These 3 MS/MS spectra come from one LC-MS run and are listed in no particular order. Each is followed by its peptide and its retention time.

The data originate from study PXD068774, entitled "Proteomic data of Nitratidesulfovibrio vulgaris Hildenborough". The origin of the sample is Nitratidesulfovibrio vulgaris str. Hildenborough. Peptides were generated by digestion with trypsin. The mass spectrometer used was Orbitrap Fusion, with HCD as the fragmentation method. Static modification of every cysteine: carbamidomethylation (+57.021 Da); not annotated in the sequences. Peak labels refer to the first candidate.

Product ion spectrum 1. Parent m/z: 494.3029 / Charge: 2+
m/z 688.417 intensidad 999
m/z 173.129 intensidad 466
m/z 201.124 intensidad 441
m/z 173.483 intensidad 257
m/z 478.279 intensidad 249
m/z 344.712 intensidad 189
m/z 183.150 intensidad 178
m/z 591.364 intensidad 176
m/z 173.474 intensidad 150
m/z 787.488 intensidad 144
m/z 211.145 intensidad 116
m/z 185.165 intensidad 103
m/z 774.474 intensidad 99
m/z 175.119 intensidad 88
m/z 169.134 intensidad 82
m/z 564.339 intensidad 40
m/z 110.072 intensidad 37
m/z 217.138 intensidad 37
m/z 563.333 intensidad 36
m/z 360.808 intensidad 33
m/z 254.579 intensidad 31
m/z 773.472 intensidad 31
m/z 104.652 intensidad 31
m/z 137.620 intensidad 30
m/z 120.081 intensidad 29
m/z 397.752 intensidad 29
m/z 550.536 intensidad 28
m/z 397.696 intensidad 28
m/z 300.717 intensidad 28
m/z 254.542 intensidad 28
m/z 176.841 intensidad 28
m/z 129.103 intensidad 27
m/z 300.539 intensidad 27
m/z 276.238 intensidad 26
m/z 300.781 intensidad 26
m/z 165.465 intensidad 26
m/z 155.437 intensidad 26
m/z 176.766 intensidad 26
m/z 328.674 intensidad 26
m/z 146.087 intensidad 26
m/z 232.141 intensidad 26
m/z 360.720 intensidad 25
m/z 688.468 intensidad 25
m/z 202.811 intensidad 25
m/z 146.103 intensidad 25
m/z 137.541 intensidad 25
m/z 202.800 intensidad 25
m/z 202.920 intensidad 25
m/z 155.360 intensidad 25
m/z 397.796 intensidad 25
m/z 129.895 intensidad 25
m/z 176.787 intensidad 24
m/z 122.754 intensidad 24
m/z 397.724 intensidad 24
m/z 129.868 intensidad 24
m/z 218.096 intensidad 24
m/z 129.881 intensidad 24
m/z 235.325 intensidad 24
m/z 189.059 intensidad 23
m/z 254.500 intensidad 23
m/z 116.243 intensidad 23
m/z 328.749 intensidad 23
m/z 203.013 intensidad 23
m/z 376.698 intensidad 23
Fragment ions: 175.12 = y_1 +R, 232.14 = y_2 +G, 478.28 = y_4 +FV, 591.36 = y_5 +L, 688.42 = y_6 +P, 344.71 = y_6 2+, 787.49 = y_7 +V, 201.12 = b_2 +SI, 173.13 = a_2, 183.15 = internal-PL-CO, 211.15 = internal-PL, 120.08 = immonium F
Peptide: SIVPLFVGR
Probability: 99%
Elution time: 78.8 minutes

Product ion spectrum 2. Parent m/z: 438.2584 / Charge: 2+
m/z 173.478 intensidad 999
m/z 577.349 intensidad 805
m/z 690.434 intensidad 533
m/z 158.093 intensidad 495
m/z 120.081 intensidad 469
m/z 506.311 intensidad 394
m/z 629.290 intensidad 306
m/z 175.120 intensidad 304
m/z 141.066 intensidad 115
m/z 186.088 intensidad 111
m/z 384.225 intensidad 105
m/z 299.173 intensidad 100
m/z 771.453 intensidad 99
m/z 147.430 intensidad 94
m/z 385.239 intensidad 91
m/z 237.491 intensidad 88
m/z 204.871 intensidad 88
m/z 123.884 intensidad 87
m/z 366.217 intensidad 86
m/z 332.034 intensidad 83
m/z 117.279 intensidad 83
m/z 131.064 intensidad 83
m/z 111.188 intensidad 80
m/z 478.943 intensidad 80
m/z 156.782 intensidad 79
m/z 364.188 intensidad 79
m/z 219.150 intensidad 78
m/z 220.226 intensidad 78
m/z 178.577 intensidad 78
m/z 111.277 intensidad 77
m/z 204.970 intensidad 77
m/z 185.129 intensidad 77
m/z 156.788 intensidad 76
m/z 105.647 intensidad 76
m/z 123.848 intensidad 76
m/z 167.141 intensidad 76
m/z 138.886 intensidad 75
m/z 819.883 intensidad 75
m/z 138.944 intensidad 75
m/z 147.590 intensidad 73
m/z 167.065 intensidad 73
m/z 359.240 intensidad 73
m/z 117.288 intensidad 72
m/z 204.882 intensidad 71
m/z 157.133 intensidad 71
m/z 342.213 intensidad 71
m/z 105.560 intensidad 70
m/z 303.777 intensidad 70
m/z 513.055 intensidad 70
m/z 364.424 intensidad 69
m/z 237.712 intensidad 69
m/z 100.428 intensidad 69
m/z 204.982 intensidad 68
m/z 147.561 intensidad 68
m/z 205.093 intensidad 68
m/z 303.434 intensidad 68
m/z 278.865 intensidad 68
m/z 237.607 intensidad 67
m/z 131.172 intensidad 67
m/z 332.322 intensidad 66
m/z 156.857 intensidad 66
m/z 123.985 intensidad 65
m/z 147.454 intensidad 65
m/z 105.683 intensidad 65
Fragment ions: 175.12 = y_1 +R, 359.24 = y_3 +LA, 506.31 = y_4 +F, 577.35 = y_5 +A, 690.43 = y_6 +L, 186.09 = b_2 +NA, 299.17 = b_3 +L, 342.21 = y_3-NH3, 158.09 = a_2, 120.08 = immonium F
Peptide: NALAFLAR
Probability: 99%
Elution time: 71.5 minutes

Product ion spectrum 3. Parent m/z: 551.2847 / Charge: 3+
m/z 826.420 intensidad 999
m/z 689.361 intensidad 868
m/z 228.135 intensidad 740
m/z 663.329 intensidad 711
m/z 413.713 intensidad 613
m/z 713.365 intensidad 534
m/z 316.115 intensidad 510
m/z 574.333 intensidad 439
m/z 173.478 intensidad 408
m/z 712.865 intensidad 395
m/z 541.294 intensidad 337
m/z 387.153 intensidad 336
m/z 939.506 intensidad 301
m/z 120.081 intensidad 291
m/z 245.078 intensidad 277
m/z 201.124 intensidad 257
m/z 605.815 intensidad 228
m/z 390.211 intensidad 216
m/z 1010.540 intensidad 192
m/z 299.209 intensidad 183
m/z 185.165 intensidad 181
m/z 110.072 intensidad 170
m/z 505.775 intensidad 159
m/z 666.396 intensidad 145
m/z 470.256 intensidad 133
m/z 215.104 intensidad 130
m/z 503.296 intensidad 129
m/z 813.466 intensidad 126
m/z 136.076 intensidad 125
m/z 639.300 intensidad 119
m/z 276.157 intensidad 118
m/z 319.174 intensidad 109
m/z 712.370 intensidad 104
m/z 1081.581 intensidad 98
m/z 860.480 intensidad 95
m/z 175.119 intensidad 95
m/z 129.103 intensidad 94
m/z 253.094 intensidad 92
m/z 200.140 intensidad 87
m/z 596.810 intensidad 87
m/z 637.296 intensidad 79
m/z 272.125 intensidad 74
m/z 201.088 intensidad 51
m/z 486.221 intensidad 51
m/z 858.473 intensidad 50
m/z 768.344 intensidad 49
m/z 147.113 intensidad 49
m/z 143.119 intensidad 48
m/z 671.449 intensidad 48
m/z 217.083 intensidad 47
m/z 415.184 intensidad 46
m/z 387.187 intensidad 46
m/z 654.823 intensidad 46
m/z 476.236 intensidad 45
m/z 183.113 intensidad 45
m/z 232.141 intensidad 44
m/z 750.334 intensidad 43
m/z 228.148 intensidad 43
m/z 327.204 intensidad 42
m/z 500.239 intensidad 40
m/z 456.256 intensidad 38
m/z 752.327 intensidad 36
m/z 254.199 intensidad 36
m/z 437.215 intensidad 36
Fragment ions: 175.12 = y_1 +R, 232.14 = y_2 +G, 319.17 = y_3 +S, 390.21 = y_4 +A, 503.30 = y_5 +L, 574.33 = y_6 +A, 689.36 = y_7 +D, 413.71 = y_8 2+ +H, 939.51 = y_9 +L, 470.26 = y_9 2+, 1010.54 = y_10 +A, 505.78 = y_10 2+, 1081.58 = y_11 +A, 541.29 = y_11 2+, 605.82 = y_12 2+ +E, 663.33 = y_13 2+ +D, 712.87 = y_14 2+ +V, 228.14 = b_3 +GGL, 327.20 = b_4 +V, 596.81 = y_12-H2O 2+, 200.14 = a_3, 299.21 = a_4, 201.09 = internal-EA, 215.10 = internal-VD, 217.08 = internal-DE-CO, 245.08 = internal-DE, 253.09 = internal-HD, 272.13 = internal-EAA, 316.12 = internal-DEA, 387.15 = internal-DEAA, 415.18 = internal-VDEA, 437.22 = internal-ALHD, 110.07 = immonium H, 713.37 = y_14 2+ isotope
Peptide: GGLVDEAALHDALASGR
Probability: 99%
Elution time: 80.9 minutes